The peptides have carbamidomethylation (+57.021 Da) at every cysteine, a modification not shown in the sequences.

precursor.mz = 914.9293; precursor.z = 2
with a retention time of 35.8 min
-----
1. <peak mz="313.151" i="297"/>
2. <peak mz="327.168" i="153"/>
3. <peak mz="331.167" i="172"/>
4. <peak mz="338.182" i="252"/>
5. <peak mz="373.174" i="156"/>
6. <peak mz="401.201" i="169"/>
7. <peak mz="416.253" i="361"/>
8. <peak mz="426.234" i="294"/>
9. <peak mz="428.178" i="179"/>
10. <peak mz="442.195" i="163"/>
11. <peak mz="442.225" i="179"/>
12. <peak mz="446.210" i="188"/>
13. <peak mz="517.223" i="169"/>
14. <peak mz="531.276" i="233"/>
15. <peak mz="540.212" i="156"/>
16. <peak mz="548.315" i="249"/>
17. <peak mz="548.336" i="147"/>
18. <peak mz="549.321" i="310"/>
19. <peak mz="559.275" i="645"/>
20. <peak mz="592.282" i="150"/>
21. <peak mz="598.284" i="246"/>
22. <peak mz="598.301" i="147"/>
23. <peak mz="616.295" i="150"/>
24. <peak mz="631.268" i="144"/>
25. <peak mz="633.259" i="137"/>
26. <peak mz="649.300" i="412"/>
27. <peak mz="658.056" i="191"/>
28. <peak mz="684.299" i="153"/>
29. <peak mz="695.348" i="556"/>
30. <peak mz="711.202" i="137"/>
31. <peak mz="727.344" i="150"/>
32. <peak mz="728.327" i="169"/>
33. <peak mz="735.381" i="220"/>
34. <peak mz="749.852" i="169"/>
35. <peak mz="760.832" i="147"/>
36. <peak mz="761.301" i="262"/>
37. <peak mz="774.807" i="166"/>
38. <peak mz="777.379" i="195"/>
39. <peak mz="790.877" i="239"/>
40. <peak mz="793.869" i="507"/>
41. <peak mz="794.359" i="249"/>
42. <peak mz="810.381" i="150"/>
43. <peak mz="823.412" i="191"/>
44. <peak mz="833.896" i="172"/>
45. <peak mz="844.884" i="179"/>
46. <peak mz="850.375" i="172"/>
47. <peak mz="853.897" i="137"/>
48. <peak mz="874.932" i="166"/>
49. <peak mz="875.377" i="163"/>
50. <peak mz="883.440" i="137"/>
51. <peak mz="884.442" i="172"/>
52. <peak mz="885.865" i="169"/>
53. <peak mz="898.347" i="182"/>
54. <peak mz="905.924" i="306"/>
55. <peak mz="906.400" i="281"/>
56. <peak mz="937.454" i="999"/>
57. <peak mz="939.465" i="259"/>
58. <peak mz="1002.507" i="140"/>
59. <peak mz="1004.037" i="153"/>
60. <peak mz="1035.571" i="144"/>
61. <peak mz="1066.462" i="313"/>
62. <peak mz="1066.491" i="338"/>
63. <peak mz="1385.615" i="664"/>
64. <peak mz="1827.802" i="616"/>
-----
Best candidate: SGVSIN(+0.98)GFEGGQM(+15.99)PIYR (prob. 0.99)
PTMs: deamidation on N6 and oxidation on M13
Formula: C79H121N21O27S
Error: -1.1 ppm
Matched intensity: 43%
Bond coverage: 10 of 16
Protein: Large ribosomal subunit protein uL15 (rplO, Q57CS7)
Protein positions: 42-58
Neutral mass: 1827.844 Da
Residues whose order the peaks leave open: S1-S4, P14-I15, Y16-R17
Explained peaks: b4-H2O = 313.151 | b4 = 331.167 | y2 = 338.182 | int. SIN(+0.98)G = 373.174 | b5-H2O = 426.234 | a6 = 531.276 | y4 = 548.315 | b6 = 559.275 | b7-H2O = 598.284 | b7 = 616.295 | y12-H2O²⁺ = 684.299 | y5 = 695.348 | y13²⁺ = 749.852 | y6 = 823.412 | y15-H2O²⁺ = 833.896 | b9-NH3 = 875.377 | prec-H2O²⁺ = 905.924 | prec-NH3²⁺ = 906.400 | y8 = 937.454 | y9 = 1066.491 | y12 = 1385.615

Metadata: Source species: Brucella abortus. The sample: material: cell lysate; extract: Strep-tag affinity pull-down of MpcA (MagStrep XT beads). Enzymatic digestion was performed using trypsin. Analysis was carried out on timsTOF Pro.